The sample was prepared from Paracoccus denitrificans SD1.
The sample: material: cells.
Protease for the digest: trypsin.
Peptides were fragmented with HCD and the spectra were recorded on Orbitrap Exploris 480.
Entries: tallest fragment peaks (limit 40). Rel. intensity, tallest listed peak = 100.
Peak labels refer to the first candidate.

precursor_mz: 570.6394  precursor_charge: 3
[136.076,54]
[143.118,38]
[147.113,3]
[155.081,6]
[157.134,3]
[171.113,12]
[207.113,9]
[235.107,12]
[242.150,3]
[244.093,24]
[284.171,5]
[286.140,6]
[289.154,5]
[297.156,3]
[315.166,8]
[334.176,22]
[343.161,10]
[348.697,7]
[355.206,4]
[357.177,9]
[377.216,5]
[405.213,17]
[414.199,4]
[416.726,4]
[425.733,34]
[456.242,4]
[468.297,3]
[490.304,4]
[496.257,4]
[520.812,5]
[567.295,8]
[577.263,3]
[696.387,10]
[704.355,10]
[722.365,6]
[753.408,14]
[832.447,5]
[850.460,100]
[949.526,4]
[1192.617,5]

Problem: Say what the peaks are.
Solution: 147.113 y1 +K, 284.171 y2 +H, 355.206 y3 +A, 468.297 y4 +L, 696.387 y6 +PM, 348.697 y6²⁺, 753.408 y7 +G, 850.460 y8 +P, 425.733 y8²⁺, 949.526 y9 +V, 1192.617 y12 +GDA, 171.113 b2 +GI, 334.176 b3 +Y, 405.213 b4 +A, 143.118 a2, 377.216 a4, 155.081 int. PG, 207.113 int. YA-CO, 235.107 int. YA, 242.150 int. AIG, 244.093 int. GDA, 286.140 int. IGD, 343.161 int. GDAV, 357.177 int. AIGD, 496.257 int. PGPML, 567.295 int. PGPMLA, 136.076 imm Y

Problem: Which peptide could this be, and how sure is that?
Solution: GIYAIGDAVPGPMLAHK (very strong)

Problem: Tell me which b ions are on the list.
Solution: b2, b3 and b4.

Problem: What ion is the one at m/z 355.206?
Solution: That's y3 at m/z 355.206, in other words the last 3 residues (AHK), charge 1+.

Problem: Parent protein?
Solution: Dihydrolipoyl dehydrogenase (Pden_0551, A1AZG9), residues 305 to 321.